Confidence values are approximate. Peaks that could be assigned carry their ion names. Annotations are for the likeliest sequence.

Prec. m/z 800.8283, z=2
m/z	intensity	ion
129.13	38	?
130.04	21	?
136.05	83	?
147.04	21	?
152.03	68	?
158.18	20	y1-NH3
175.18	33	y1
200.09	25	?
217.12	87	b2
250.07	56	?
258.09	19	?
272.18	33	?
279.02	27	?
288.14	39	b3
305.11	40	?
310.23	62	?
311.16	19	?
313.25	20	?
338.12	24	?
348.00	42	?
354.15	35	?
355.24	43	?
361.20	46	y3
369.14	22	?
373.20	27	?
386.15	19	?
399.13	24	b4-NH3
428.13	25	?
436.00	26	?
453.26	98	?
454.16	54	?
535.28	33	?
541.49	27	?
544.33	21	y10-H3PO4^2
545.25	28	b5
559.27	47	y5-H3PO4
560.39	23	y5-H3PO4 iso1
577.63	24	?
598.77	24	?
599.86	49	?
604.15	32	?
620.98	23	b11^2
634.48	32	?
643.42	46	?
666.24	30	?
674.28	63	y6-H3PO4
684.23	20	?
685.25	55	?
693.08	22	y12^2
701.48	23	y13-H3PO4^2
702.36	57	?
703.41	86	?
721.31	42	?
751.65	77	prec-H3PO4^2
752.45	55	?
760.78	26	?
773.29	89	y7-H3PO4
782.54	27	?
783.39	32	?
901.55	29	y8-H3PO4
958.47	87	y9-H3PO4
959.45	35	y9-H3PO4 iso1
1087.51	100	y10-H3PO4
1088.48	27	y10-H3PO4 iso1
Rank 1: TDAQEGKVDS(ph)EGER
Confidence in the match: 99%
Formula: C59H98N19O31P
Mass error: +0.4 ppm
Protein match: R3H and coiled-coil domain-containing protein 1 (R3hcc1, Q8BSI6)
Residues: 287-300
Order not fixed by the main ion series: T1-D2, Q4-E5, G6-E11, G12-E13

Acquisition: This one is from Mus musculus. Measured on Orbitrap Fusion Lumos. Fragments were measured at unit resolution, so match them within 0.5 m/z.